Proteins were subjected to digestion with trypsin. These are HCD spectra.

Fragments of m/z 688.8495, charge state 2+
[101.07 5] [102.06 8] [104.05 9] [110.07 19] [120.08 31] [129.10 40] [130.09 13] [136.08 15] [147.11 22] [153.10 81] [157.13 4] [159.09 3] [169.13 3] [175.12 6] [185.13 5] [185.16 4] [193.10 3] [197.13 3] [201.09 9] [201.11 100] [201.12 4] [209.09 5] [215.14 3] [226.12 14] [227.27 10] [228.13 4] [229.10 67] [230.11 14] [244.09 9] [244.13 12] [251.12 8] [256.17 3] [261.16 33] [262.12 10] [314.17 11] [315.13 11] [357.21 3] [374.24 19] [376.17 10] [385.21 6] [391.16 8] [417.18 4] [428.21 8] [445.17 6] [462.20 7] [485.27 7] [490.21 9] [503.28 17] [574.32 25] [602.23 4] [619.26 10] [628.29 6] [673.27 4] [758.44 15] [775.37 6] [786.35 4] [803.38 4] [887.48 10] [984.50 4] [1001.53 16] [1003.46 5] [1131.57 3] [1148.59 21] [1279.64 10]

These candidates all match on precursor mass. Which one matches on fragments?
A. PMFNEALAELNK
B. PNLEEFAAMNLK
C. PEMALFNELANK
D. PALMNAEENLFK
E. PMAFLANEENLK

A = PMFNEALAELNK.

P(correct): 99%
Matched peaks: y1 147.11; y2 261.16; y3 374.24; y4 503.28; y5 574.32; y7 758.44; y8 887.48; y9 1001.53; y10 1148.59; y11 1279.64; b2 229.10; b3 376.17; b4 490.21; b5 619.26; b7 803.38; b9 1003.46; y1-18 129.10; y1-17 130.09; y2-17 244.13; y3-17 357.21; y4-18 485.27; y9-17 984.50; y10-17 1131.57; b5-17 602.23; b6-17 673.27; b7-17 786.35; a2 201.11; internal AL-28 157.13; internal AL 185.13; internal EA 201.09; internal LN 228.13; internal NE 244.09; internal ALA 256.17; internal FN 262.12; internal EAL 314.17; internal NEA 315.13; internal EALA 385.21; internal FNE 391.16; internal NEAL 428.21; internal FNEA 462.20; imm E 102.06; imm M 104.05; imm F 120.08